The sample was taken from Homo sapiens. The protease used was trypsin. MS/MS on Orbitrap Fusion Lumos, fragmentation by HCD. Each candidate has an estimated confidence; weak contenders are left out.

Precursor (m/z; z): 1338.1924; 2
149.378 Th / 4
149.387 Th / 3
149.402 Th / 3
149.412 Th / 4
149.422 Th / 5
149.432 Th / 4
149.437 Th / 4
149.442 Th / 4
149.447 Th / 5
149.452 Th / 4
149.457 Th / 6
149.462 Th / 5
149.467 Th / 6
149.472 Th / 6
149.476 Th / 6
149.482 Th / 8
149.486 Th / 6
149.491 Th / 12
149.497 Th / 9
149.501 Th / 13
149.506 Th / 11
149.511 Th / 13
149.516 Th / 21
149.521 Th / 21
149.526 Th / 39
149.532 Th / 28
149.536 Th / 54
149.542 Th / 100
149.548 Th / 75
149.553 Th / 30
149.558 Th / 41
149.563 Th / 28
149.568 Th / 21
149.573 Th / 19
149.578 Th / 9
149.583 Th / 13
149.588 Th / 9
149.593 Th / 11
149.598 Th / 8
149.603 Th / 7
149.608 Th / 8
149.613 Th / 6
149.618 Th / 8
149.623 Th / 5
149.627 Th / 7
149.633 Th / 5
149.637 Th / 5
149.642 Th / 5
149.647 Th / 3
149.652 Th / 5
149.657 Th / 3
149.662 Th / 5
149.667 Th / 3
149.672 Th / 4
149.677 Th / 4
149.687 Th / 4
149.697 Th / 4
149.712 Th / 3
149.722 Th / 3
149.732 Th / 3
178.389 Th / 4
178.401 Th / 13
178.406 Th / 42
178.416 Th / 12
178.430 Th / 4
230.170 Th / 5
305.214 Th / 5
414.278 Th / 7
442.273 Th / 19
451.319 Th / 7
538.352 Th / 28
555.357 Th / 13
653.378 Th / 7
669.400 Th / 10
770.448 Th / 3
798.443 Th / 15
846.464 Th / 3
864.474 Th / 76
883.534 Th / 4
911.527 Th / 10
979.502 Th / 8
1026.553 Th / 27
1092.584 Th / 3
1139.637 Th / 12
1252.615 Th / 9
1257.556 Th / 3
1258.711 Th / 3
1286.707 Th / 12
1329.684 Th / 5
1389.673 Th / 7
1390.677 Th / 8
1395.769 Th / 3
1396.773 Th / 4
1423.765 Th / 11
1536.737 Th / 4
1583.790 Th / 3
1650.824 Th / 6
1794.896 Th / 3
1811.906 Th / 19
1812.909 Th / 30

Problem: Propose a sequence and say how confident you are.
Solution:
1. [TMTpro]-HLNEIDLFHC[Carbamidomethyl]IDPNDSK[TMTpro] (confident, 99%)

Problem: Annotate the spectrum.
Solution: y1 at 451.319, y2 at 538.352, y3 at 653.378, y5 at 864.474, y6 at 979.502, y7 at 1092.584, y8 at 1252.615, y9 at 1389.673, y10 at 1536.737, b1 at 442.273, b2 at 555.357, b3 at 669.400, b4 at 798.443, b5 at 911.527, b6 at 1026.553, b7 at 1139.637, b8 at 1286.707, b9 at 1423.765, b10 at 1583.790, b12 at 1811.906, y5-H2O at 846.464, a1 at 414.278, a4 at 770.448, a5 at 883.534, a8 at 1258.711, a9 at 1395.769, precursor-NH3++ at 1329.684, intact tag at 305.214, y9 13C at 1390.677, a9 13C at 1396.773, b12 13C at 1812.909

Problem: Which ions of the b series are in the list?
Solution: b1, b2, b3, b4, b5, b6, b7, b8, b9, b10 and b12.

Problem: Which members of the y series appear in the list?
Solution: y1, y2, y3, y5, y6, y7, y8, y9 and y10.

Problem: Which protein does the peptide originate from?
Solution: Prostaglandin E synthase 3 (PTGES3, Q15185), residues 49 to 65.

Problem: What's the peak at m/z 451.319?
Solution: mz=451.319; ion=y1; description=the last residue (K), charge 1+